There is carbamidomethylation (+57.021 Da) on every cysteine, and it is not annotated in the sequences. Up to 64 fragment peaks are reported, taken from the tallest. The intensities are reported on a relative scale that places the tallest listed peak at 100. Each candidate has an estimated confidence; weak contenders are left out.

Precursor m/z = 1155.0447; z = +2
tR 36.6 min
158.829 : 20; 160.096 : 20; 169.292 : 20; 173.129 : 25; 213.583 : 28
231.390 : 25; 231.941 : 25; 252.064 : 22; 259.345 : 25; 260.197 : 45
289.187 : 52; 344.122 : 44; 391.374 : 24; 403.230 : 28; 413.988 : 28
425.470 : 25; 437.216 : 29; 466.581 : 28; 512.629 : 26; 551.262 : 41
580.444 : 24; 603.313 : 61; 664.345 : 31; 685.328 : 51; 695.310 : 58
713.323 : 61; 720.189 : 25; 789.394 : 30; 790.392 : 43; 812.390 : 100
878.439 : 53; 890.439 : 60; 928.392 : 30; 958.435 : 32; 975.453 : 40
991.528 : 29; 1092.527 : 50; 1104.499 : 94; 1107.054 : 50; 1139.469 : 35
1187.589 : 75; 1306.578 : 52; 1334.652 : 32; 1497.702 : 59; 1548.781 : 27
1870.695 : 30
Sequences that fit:
1) SLSNSSHVYEW(ox)ITWNNDLK [0.90]
Mods: oxidation on W11
Theoretical neutral mass: 2308.0760 Da
Matched intensity: 51%
Bond coverage: 9 of 18
Taxon: Flavobacterium johnsoniae
Neutral mass: 2308.075 Da
Order taken from the database: S1-H7, N15-D17, L18-K19
Matched peaks: 260.20 -> y(2); 603.31 -> y(5); 789.39 -> y(6); 890.44 -> y(7); 1334.65 -> y(10); 1497.70 -> y(11); 713.32 -> b(7); 812.39 -> b(8); 975.45 -> b(9); 1104.50 -> b(10); 1306.58 -> b(11); 1187.59 -> y(9)-H2O; 695.31 -> b(7)-H2O; 958.44 -> b(9)-NH3; 173.13 -> a(2); 685.33 -> a(7); 344.12 -> internal NND

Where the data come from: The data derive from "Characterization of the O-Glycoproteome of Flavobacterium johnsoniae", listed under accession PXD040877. Species sampled: Flavobacterium johnsoniae UW101. Sample conditions: strain: UW101; extract: SDS-PAGE gel bands, trypsin digest. enzyme=trypsin. Acquired on Orbitrap Fusion Lumos.